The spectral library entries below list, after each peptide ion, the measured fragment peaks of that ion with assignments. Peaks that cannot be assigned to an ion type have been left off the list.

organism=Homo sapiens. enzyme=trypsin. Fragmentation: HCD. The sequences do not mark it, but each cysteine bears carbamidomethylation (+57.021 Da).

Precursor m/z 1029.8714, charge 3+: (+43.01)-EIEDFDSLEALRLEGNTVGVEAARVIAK
(1013.612,999) <y10>
(1401.739,684) <y26++>
(1206.171,682) <y23++>
(1024.528,663) <prec-NH3+++ isotope>
(1337.219,593) <y25++>
(1148.656,577) <y22++>
(984.571,468) <y19++ isotope>
(286.140,423) <b2>
(1048.596,416) <y20++>
(358.161,412) <int IED>
(1279.707,353) <y24++>
(1105.639,328) <y21++ isotope>
(1024.201,304) <prec-NH3+++>
(857.521,285) <y8>
(984.070,278) <y19++>
(530.207,238) <b4>
(415.181,223) <b3>
(1112.685,215) <y11>
(243.134,204) <int IE>
(892.006,201) <y17++>
(1384.796,199) <y14>
(1105.144,190) <y21++>
(1458.282,184) <y27++>
(728.480,180) <y7>
(1328.722,170) <y25-NH3++>
(1392.724,160) <y26-H2O++>
(934.822,148) <y26+++>
(1462.714,138) <b27-NH3++>
(948.550,138) <y18++>
(215.139,133) <int IE-CO>
(218.150,121) <y2>
(956.584,118) <y9>
(1197.658,114) <y23-NH3++>
(507.306,108) <y10++>
(677.275,105) <b5>
(1686.785,100) <b14-NH3>
(258.145,54) <a2>
(1213.724,50) <y12>
(1435.718,50) <b26++>
(1760.831,48) <b15>
(988.472,47) <b17++>
(657.439,47) <y6>
(974.421,47) <b8-H2O>
(556.842,44) <y11++>
(225.123,43) <int IE-H2O>
(861.330,43) <b7-H2O>
(879.341,41) <b7>
Match confidence: confident

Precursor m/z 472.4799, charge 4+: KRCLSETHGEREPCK
(468.224,999) <prec-NH3++++>
(468.475,831) <prec-NH3++++ isotope>
(506.736,500) <y8++>
(875.409,415) <y7>
(557.259,393) <y9++>
(438.206,353) <y7++>
(665.297,280) <y11++>
(130.087,249) <y1-NH3>
(338.158,245) <y8+++>
(195.088,240) <int HG>
(586.940,231) <y14+++>
(147.113,219) <y1>
(404.196,200) <y3>
(774.387,180) <b6>
(580.937,161) <b14+++>
(621.782,157) <y10++>
(612.779,151) <y10-H2O++>
(239.114,148) <int TH>
(428.207,139) <b3-NH3>
(757.375,139) <b6-NH3>
(467.979,132) <prec-H2O++++>
(628.329,124) <b5-NH3>
(541.290,118) <b4-NH3>
(371.844,106) <y9+++>
(307.144,103) <y2>
(268.176,92) <b2-NH3>
(480.231,56) <int HGER>
(314.665,54) <b5-NH3++>
(379.187,52) <b6-NH3++>
(167.093,47) <int HG-CO>
(271.150,46) <b4-NH3++>
(214.608,44) <b3-NH3++>
(535.262,41) <b9++>
(429.710,39) <b7-NH3++>
(527.595,39) <b13+++>
(656.294,38) <y11-H2O++>
Match confidence: confident